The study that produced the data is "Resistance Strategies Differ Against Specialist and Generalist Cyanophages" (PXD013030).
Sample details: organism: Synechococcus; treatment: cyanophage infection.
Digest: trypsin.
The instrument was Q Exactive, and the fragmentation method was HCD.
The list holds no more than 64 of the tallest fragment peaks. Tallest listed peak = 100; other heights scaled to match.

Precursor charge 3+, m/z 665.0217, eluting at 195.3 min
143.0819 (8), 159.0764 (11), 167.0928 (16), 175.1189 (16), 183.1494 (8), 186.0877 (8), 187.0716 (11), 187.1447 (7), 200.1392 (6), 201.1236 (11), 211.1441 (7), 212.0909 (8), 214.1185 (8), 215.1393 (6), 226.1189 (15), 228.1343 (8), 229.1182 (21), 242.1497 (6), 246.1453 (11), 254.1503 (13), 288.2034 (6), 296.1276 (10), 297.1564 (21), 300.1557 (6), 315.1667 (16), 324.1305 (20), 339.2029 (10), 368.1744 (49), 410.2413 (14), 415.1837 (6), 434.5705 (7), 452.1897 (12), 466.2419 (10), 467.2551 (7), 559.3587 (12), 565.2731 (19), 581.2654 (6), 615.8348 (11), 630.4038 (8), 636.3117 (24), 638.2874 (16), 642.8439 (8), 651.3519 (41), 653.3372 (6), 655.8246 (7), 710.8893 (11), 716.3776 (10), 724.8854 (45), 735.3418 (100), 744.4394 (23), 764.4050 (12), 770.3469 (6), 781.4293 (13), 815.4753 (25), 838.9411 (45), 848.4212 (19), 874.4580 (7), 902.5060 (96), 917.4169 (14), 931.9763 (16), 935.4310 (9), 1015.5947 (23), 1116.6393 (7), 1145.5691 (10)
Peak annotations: 246.1453 -> y2, 324.1305 -> b2, 452.1897 -> b4, 565.2731 -> b5, 636.3117 -> b6, 764.4050 -> b7, 615.8348 -> b11^2, 651.3519 -> b12^2, 724.8854 -> b13^2, 781.4293 -> b14^2, 838.9411 -> b15^2, 874.4580 -> b16^2, 228.1343 -> y2-18, 229.1182 -> y2-17, 300.1557 -> y3-17, 415.1837 -> y4-17, 642.8439 -> b12-17^2, 716.3776 -> b13-17^2, 167.0928 -> a1, 242.1497 -> internal GAI, 339.2029 -> internal PQL
What it could be: {"H(cam)EGAIAKPQLQAFLDANL": "possible, 55%", "HE(cam)GAIAKPQLQAFLDANL": "unlikely, 10%", "(cam)-HEGAIAKPQLQAFLDANL": "unlikely, 10%"}
The peaks do not settle the modification site.